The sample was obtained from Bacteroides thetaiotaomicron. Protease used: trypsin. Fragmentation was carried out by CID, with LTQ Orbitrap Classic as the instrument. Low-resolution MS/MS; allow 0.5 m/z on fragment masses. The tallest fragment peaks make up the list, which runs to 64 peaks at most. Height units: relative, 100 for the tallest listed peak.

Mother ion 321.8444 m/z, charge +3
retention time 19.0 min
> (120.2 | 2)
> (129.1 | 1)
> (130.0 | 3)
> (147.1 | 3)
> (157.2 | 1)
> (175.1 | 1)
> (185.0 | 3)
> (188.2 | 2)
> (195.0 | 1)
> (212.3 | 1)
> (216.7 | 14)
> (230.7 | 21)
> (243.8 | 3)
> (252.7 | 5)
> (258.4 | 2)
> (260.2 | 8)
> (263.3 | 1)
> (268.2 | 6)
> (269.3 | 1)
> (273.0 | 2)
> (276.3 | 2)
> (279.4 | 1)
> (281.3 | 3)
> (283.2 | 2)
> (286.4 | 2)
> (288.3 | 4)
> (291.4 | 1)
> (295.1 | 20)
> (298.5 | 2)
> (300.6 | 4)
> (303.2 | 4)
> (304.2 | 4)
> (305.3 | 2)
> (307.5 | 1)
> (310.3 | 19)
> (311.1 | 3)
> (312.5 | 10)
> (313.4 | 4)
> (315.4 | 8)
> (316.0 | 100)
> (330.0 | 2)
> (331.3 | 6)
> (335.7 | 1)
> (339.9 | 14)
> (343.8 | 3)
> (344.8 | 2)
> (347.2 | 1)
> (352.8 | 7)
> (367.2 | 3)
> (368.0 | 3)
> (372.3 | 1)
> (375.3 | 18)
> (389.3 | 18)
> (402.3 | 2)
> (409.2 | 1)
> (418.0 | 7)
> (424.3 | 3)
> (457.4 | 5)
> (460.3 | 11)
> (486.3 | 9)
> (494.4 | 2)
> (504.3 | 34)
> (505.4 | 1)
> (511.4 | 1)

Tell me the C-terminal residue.
Lysine [K].

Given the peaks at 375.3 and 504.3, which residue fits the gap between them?
Subtraction gives 129.0, which matches the residue mass of glutamate (E) (129.0).

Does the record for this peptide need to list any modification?
Yes. The peptide carries the following: oxidation on M2.

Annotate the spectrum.
147.1 [y1] | 230.7 [b4^2+] | 252.7 [y4^2+] | 260.2 [y2] | 288.3 [y5^2+] | 295.1 [b5^2+] | 316.0 [precursor-H2O^3+] | 375.3 [y3] | 389.3 [b3] | 460.3 [b4] | 486.3 [y4-H2O] | 504.3 [y4] | 505.4 [y4 isotope]

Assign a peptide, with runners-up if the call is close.
KM[Oxidation]LAEDLK (confidence 99%)

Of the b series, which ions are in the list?
b3, b4 and b5.

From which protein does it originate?
Large ribosomal subunit protein bL9 (rplI, Q8A5S7), residues 45 to 52.